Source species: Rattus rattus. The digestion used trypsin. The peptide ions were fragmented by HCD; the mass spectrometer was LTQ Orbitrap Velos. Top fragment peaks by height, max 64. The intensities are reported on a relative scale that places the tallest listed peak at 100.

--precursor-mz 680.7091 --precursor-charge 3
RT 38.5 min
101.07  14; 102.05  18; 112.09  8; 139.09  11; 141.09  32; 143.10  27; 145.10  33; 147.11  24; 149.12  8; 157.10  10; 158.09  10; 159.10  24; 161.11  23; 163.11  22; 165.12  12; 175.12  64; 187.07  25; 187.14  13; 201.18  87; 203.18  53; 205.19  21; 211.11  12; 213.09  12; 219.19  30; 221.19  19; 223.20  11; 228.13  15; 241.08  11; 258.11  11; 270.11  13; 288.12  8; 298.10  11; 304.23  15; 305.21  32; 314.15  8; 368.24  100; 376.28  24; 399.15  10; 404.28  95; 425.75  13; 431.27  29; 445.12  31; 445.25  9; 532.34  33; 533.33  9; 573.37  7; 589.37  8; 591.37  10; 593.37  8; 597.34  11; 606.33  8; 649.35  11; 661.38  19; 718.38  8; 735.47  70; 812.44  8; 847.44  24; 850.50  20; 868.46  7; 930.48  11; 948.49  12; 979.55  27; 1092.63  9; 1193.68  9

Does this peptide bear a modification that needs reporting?
Yes, this peptide has an iTRAQ 8-plex tag on the N-terminus and an iTRAQ 8-plex tag on K12.

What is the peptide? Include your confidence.
[iTRAQ8plex]-VQEGETIEDGAK[iTRAQ8plex]R 99%

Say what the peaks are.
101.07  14 imm(Q); 102.05  18 imm(E); 112.09  8 imm(R-17); 139.09  11 ?; 141.09  32 ?; 143.10  27 ?; 145.10  33 ?; 147.11  24 ?; 149.12  8 ?; 157.10  10 ?; 158.09  10 y(1)-17; 159.10  24 ?; 161.11  23 ?; 163.11  22 ?; 165.12  12 ?; 175.12  64 y(1); 187.07  25 internal EG; 187.14  13 ?; 201.18  87 ?; 203.18  53 ?; 205.19  21 ?; 211.11  12 ?; 213.09  12 ?; 219.19  30 ?; 221.19  19 ?; 223.20  11 ?; 228.13  15 ?; 241.08  11 ?; 258.11  11 internal QE; 270.11  13 internal GET-18; 288.12  8 internal GET; 298.10  11 ?; 304.23  15 ?; 305.21  32 intact tag; 314.15  8 ?; 368.24  100 y(4)(2+); 376.28  24 a(1); 399.15  10 ?; 404.28  95 b(1); 425.75  13 y(5)(2+); 431.27  29 ?; 445.12  31 ?; 445.25  9 ?; 532.34  33 b(2); 533.33  9 ?; 573.37  7 ?; 589.37  8 ?; 591.37  10 ?; 593.37  8 ?; 597.34  11 y(8)(2+); 606.33  8 ?; 649.35  11 ?; 661.38  19 b(3); 718.38  8 ?; 735.47  70 y(4); 812.44  8 ?; 847.44  24 b(5); 850.50  20 y(5); 868.46  7 ?; 930.48  11 b(6)-18; 948.49  12 b(6); 979.55  27 y(6); 1092.63  9 y(7); 1193.68  9 y(8)